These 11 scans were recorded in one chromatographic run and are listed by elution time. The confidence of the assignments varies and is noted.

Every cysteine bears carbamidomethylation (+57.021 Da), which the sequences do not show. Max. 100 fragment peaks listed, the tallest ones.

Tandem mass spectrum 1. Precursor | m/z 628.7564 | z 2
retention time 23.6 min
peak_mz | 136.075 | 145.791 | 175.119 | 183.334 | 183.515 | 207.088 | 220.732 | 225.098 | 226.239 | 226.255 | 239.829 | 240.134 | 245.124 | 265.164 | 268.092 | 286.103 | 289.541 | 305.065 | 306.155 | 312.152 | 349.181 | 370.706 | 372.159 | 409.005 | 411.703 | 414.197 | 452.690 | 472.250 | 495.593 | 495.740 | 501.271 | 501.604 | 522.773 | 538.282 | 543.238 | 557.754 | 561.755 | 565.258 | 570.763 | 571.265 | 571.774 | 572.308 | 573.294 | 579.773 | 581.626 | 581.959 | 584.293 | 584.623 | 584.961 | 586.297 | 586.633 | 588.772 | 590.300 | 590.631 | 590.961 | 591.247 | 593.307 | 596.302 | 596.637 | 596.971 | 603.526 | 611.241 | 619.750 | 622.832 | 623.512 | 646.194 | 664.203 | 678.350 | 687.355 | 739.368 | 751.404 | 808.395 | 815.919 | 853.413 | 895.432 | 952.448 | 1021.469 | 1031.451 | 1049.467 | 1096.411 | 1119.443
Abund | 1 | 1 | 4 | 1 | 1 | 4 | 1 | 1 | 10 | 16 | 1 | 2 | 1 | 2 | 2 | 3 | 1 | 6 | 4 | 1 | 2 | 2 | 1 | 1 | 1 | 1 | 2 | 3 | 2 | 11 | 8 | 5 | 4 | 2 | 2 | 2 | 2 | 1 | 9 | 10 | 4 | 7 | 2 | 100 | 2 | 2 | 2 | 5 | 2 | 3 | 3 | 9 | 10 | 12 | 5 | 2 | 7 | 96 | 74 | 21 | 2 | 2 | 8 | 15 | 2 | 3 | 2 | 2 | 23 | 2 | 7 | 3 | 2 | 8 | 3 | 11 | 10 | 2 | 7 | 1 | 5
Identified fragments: none made
Leading candidate: no reliable match

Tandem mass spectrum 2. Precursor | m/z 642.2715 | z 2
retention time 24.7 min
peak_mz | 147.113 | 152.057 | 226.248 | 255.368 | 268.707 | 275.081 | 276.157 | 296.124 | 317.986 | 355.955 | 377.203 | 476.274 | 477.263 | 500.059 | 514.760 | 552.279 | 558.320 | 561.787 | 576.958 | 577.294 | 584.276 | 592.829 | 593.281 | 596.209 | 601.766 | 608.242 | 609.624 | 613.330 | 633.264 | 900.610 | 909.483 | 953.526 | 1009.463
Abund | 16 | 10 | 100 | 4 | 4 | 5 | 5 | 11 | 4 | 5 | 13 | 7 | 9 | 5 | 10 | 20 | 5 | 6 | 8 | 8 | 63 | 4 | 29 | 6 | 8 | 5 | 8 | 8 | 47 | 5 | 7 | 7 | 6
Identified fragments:
ion	m/z
y(1)	147.11
y(2)	276.16
y(3)	377.20
y(4)	476.27
y(5)	613.33
y(8)-H3PO4	909.48
parent-H3PO4^2	593.28
parent-H2O^2	633.26
Leading candidate: EM(+15.99)NS(+79.97)LHVTEK
Reliability: very likely
Alternatives: nothing close

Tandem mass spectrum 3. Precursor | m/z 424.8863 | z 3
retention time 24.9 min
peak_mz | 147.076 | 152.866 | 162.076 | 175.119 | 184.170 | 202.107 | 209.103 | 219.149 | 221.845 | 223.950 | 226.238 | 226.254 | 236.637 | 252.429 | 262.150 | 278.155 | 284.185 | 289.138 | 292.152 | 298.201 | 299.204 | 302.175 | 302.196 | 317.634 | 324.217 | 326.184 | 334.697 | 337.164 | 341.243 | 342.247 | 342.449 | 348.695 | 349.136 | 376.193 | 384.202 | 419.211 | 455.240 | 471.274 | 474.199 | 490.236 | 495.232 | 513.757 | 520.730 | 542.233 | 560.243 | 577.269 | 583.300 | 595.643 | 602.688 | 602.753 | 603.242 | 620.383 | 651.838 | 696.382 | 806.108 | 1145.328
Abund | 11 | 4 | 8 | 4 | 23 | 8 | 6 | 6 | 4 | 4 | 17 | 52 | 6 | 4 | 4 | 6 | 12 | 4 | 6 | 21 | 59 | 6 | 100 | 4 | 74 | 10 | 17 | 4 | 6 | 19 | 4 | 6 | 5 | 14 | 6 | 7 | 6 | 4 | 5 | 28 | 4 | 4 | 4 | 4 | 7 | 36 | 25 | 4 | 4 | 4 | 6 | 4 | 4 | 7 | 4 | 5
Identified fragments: none made
Leading candidate: no confident match

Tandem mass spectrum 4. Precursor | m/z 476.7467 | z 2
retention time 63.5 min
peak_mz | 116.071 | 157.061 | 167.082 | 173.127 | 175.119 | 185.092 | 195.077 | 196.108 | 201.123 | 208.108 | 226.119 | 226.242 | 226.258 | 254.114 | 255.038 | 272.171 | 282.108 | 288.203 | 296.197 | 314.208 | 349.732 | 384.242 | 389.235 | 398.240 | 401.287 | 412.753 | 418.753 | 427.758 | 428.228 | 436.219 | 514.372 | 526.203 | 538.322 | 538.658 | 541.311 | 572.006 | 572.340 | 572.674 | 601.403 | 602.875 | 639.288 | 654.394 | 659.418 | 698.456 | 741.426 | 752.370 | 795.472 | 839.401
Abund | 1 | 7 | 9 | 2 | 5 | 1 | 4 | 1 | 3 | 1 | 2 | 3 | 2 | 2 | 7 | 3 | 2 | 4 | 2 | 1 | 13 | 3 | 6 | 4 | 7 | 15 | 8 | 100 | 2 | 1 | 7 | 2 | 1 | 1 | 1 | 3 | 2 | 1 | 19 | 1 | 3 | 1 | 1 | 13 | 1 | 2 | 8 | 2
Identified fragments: none made
Leading candidate: none found

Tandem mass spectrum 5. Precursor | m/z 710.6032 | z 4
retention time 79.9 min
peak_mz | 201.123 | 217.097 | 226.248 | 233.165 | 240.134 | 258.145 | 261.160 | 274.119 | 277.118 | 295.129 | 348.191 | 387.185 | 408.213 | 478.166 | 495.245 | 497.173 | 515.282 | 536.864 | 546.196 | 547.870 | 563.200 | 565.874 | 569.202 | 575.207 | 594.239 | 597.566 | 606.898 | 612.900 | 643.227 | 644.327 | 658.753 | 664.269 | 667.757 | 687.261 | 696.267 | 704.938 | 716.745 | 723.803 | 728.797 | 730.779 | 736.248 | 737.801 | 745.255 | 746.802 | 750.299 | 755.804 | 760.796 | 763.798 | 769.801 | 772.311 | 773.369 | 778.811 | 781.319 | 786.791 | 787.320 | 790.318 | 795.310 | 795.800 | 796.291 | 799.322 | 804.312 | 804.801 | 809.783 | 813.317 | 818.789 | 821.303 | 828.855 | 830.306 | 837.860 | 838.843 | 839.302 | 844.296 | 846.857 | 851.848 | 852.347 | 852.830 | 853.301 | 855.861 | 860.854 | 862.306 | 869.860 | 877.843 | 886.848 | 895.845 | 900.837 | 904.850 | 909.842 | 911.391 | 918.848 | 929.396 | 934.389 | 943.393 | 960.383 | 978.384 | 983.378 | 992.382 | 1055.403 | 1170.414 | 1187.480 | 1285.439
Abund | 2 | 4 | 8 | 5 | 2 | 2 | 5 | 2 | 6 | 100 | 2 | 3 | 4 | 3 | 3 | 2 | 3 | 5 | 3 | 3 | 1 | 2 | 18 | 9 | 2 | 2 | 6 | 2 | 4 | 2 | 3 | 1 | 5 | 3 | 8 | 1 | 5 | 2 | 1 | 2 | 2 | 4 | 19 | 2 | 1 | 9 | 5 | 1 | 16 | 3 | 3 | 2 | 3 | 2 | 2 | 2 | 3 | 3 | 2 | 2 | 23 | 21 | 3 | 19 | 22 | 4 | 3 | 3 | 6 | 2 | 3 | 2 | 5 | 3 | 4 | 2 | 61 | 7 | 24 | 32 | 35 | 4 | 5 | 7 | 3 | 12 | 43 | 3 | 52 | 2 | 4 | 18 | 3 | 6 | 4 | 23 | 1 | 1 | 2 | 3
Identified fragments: none made
Leading candidate: not identified

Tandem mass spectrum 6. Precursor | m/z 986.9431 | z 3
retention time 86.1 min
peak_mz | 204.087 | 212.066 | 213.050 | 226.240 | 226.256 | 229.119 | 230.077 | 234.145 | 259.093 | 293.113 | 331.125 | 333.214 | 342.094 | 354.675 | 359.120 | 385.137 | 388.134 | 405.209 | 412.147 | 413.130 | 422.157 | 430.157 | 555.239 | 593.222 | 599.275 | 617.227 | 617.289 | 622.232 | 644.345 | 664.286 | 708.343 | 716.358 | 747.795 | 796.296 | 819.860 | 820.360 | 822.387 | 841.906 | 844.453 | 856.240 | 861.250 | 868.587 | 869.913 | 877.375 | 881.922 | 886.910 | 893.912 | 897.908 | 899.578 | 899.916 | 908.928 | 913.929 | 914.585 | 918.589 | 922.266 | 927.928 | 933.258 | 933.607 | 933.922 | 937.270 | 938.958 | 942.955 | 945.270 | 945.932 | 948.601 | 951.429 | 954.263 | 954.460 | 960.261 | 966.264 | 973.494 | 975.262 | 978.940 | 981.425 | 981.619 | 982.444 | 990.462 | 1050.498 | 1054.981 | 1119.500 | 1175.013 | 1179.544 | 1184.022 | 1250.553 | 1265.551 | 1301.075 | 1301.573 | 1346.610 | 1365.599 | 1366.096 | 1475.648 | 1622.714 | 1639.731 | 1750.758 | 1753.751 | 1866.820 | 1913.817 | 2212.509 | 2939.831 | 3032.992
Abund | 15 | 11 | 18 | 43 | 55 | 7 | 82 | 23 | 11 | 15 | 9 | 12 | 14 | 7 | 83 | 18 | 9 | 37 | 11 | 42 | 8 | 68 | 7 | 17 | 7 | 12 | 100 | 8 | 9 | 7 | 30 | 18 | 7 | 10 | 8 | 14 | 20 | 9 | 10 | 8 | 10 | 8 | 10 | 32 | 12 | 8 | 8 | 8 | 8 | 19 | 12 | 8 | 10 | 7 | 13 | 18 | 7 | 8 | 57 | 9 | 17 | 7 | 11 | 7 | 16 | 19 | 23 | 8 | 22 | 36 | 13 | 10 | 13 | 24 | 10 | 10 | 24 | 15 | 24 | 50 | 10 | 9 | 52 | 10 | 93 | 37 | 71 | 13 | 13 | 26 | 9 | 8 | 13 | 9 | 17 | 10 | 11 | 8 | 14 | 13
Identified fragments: none made
Leading candidate: no confident match
Some peaks fit a peptide that may have been co-isolated: DNEAYEEELLDYEEEDEKVPDSGNK, charge 3, m/z 987.09; its peaks: b(2) 230.08, b(3) 359.12, y(4) 405.21, b(4) 430.16, b(5) 593.22, y(6) 617.29, y(7) 716.36, y(8) 844.45, y(9) 973.49, y(12) 1346.61, y(13) 1475.65, y(15) 1753.75, y(16) 1866.82

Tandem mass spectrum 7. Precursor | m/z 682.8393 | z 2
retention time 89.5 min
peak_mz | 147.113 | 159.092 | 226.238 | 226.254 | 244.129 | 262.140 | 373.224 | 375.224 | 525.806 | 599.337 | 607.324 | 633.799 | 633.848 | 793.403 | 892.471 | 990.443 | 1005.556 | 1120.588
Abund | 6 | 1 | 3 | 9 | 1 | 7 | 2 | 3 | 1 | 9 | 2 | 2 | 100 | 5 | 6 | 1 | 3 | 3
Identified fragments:
ion	m/z
y(1)	147.11
y(2)	262.14
y(3)	375.22
b(10)	990.44
y(2)-H2O	244.13
Leading candidate: EVVDANGSFAIDK
Reliability: likely
Alternatives: nothing close

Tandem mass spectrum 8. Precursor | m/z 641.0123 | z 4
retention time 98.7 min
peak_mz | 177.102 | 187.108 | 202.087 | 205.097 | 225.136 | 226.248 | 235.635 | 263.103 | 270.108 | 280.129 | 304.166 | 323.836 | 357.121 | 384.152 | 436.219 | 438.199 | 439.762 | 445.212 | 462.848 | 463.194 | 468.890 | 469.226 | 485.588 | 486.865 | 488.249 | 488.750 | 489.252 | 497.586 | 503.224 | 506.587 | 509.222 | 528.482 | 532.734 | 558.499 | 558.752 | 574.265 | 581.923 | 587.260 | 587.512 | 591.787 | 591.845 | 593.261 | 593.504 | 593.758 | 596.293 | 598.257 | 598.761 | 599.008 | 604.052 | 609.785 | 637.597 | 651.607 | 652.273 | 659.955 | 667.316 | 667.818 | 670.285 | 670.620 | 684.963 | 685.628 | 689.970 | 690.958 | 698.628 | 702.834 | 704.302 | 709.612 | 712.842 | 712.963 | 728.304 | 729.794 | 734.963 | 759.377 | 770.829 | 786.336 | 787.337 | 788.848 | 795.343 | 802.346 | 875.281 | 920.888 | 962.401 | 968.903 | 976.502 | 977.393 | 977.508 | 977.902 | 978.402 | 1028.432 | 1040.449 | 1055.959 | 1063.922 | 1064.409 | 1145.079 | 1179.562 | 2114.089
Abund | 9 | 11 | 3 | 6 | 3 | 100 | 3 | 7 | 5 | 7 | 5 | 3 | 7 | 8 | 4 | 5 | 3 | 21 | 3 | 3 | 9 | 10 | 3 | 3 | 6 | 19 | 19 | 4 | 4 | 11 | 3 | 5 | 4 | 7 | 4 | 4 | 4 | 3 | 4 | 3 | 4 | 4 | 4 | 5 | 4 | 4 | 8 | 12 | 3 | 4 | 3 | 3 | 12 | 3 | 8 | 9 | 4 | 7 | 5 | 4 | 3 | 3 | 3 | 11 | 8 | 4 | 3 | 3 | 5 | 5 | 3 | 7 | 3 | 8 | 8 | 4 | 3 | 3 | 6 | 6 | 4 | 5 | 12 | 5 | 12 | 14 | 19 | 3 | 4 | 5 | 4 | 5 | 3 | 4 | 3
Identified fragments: none made
Leading candidate: unassigned

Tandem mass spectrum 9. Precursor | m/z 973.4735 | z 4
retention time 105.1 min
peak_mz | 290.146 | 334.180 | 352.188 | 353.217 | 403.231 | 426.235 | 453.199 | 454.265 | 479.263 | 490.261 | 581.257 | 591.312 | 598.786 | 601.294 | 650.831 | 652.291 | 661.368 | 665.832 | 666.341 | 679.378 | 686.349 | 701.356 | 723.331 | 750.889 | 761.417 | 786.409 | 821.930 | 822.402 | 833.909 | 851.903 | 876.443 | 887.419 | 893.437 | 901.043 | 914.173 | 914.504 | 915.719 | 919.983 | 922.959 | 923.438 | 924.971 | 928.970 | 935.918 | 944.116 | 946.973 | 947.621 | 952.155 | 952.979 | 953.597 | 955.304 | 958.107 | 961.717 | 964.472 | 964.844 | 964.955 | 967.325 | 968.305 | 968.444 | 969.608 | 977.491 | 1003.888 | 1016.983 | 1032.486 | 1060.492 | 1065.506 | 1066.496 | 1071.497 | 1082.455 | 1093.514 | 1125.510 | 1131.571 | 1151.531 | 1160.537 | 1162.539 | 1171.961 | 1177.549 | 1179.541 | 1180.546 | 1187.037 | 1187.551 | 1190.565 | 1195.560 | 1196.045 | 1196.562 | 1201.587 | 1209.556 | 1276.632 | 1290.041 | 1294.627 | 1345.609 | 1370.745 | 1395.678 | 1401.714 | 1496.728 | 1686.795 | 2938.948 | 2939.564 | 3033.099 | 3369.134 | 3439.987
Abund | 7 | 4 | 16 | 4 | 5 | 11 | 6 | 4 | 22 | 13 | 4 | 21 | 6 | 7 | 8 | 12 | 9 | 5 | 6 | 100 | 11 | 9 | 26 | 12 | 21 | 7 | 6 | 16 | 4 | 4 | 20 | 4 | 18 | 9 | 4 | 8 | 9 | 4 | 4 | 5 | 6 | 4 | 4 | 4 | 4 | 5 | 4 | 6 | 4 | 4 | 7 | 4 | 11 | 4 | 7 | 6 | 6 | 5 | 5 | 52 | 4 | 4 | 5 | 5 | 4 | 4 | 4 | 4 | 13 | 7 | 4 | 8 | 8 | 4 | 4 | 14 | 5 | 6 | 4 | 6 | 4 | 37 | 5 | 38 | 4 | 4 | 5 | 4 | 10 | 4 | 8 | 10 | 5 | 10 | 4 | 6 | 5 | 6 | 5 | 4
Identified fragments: none made
Leading candidate: unknown

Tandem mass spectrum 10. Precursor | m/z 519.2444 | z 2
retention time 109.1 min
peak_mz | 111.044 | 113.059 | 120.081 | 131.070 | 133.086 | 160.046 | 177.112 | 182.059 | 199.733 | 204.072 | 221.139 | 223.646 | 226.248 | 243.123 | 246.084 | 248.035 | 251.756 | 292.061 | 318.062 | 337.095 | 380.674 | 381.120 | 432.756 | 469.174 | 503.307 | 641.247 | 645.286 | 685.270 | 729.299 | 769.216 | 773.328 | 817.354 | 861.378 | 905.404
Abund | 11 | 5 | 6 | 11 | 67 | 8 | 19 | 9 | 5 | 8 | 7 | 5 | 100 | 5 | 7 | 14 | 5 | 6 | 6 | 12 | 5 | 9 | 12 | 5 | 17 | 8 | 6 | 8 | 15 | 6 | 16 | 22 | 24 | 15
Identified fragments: none made
Leading candidate: no reliable match

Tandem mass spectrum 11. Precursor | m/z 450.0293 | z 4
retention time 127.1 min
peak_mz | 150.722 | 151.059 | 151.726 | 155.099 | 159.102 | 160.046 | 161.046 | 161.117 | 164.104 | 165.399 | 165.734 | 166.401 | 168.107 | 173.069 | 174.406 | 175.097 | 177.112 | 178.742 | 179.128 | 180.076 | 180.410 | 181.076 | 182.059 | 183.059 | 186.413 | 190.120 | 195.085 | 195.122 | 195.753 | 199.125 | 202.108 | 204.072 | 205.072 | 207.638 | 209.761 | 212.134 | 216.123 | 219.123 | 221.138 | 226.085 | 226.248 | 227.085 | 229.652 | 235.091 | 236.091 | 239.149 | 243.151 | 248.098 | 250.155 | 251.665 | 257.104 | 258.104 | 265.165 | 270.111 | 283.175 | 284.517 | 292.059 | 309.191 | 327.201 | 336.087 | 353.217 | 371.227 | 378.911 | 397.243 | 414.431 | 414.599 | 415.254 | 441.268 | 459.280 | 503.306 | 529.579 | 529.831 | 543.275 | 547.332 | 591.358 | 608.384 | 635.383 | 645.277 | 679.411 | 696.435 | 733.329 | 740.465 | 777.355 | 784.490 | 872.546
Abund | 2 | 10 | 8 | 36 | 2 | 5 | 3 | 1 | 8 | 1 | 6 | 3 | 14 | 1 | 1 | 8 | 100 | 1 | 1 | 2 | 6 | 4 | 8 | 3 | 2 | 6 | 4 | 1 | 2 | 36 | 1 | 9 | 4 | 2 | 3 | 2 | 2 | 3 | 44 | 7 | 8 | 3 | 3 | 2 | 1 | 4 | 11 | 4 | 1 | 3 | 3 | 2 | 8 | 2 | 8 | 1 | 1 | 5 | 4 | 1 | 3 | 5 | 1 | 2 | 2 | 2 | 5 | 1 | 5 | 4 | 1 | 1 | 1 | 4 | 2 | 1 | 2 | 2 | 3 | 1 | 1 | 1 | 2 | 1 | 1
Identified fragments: none made
Leading candidate: unknown

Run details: The sample under study is from Arabidopsis thaliana. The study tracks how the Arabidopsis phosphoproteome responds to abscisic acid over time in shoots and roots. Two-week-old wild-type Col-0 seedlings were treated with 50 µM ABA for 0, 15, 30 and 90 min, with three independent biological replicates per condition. Sample conditions: strain: Col-0; genotype: wild type; material: root; treatment: abscisic acid (ABA); dose: 50 µM; time: 0 min; extract: phosphopeptide enrichment (HAMMOC). The digest was prepared with trypsin. Which instrument and fragmentation? Q Exactive and HCD.